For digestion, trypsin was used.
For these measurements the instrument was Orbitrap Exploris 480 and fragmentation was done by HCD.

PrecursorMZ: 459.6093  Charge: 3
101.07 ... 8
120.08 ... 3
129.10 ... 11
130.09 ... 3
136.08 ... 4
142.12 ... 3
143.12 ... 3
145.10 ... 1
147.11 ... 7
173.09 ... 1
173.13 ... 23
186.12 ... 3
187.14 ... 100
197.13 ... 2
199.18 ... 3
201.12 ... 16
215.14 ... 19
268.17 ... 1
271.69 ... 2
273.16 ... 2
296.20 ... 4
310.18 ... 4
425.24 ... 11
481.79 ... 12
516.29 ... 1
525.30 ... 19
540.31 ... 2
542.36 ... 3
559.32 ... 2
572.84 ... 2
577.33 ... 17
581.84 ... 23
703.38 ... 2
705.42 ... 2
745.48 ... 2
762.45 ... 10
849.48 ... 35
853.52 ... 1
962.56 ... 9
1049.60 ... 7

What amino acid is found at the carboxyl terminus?
Lysine, K.

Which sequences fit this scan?
TILSISGKPGLYK
Probability: 0.99

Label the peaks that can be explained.
187.14 is a2, 849.48 is y8, 581.84 is y11^2+, 173.13 is internal LS-CO, 525.30 is y10^2+, 215.14 is b2, 577.33 is y5, 201.12 is internal LS, 481.79 is y9^2+, 129.10 is y1-H2O, 425.24 is y8^2+, 762.45 is y7, 962.56 is y9, 1049.60 is y10, 147.11 is y1, 136.08 is Y immonium, 310.18 is y2, 130.09 is y1-NH3, 186.12 is internal GK, 197.13 is b2-H2O, 572.84 is y11-H2O^2+, 273.16 is internal SGK, 516.29 is y10-H2O^2+, 268.17 is internal PGL

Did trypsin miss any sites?
Count: 0.

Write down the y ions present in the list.
y1, y2, y5, y7, y8, y9, y10 and y11.

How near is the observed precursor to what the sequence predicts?
The error is -1.0 ppm relative to the theoretical m/z of 459.6098.

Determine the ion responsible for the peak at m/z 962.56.
m/z 962.56 is labelled y9, which refers to the last 9 residues (ISGKPGLYK), charge 1+.